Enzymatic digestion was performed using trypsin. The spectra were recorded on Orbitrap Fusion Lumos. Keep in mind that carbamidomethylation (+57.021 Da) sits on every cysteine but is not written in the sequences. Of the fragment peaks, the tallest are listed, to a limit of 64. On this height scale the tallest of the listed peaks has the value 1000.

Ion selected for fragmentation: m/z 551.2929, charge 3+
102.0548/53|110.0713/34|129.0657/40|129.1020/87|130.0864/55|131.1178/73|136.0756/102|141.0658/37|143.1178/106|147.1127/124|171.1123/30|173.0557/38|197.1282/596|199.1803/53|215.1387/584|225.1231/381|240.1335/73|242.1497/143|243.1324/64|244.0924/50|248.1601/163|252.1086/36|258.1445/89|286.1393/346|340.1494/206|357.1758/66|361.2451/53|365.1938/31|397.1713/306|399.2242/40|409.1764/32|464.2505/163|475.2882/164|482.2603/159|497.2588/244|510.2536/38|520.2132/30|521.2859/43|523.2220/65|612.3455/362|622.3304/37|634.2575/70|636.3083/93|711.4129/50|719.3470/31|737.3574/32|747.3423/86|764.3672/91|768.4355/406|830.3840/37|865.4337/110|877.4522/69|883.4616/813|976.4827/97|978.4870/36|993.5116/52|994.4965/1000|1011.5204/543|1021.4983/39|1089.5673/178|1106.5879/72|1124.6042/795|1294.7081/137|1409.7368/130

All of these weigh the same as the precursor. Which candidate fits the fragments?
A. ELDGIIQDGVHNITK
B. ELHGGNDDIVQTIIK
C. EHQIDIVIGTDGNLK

A: ELDGIIQDGVHNITK.

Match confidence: 99%
Annotation: [(102.05, "a1"), (110.07, "imm H"), (129.10, "y1-H2O"), (130.09, "y1-NH3"), (143.12, "internal-GI-CO"), (147.11, "y1"), (171.11, "internal-GI"), (173.06, "internal-DG"), (215.14, "a2"), (225.12, "b2-H2O"), (242.15, "internal-IQ"), (243.13, "b2"), (244.09, "internal-QD"), (248.16, "y2"), (252.11, "internal-HN"), (286.14, "internal-LDG"), (340.15, "b3-H2O"), (357.18, "internal-IQD"), (361.25, "y3"), (365.19, "internal-HNI"), (397.17, "b4-H2O"), (399.22, "internal-LDGI"), (475.29, "y4"), (497.26, "y9-H2O^2+"), (510.25, "b5-H2O"), (612.35, "y5"), (711.41, "y6"), (768.44, "y7"), (883.46, "y8"), (993.51, "y9-H2O"), (994.50, "y9-NH3"), (1011.52, "y9"), (1106.59, "y10-H2O"), (1124.60, "y10"), (1294.71, "y12"), (1409.74, "y13")]